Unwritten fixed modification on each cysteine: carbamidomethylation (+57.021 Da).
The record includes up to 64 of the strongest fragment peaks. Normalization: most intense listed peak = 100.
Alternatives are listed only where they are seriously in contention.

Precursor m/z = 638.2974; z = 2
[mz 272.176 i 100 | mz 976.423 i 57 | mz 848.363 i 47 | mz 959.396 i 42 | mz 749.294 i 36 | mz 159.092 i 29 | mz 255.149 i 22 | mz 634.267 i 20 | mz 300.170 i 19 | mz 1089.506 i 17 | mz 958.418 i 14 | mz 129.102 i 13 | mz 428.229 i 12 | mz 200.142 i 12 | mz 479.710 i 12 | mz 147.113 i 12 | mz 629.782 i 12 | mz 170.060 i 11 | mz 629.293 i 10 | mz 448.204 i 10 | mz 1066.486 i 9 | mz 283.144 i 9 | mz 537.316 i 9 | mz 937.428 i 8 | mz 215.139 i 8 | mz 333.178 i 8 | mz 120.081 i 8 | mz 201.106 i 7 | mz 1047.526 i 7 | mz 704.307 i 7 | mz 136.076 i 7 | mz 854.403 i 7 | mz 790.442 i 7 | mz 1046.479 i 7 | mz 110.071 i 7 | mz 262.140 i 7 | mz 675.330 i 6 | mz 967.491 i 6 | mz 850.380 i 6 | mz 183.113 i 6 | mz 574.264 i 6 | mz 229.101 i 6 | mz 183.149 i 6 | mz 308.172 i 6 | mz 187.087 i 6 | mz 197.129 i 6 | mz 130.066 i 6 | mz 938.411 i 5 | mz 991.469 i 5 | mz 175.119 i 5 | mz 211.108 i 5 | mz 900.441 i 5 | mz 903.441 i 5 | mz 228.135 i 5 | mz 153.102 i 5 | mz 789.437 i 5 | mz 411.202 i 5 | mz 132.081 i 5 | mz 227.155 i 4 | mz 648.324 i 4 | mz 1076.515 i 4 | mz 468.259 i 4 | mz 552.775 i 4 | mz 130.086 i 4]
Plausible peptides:
1) WIQVDGEDADK - confident
Elemental formula: C55H82N14O21
Calculated monoisotopic mass: 1274.5779 Da
Precursor error: +1.8 ppm
Explained intensity: 63%
Bonds covered: 9 of 10
Organism: Mus musculus
Order not fixed by the main ion series: G6-E7
Labelled peaks: 129.102: y1-H2O | 130.086: y1-NH3 | 147.113: y1 | 159.092: imm W | 228.135: int. QV | 262.140: y2 | 272.176: a2 | 300.170: b2 | 333.178: y3 | 411.202: b3-NH3 | 428.229: b3 | 448.204: y4 | 479.710: y9-H2O++ | 629.293: prec-H2O++ | 629.782: prec-NH3++ | 634.267: y6 | 749.294: y7 | 848.363: y8 | 958.418: y9-H2O | 959.396: y9-NH3 | 976.423: y9 | 1089.506: y10

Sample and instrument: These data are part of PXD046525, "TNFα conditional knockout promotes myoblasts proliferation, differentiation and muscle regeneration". The sample analysed here came from Mus musculus. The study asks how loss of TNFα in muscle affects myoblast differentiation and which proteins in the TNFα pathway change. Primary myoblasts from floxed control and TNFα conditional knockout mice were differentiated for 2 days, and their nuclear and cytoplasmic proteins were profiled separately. The sample: material: primary myoblasts; genotype: floxed control (Tnf flox); time: 2 days differentiation; extract: cytoplasmic protein fraction. The digestion used trypsin. For these measurements the instrument was Orbitrap Exploris 480 and fragmentation was done by HCD.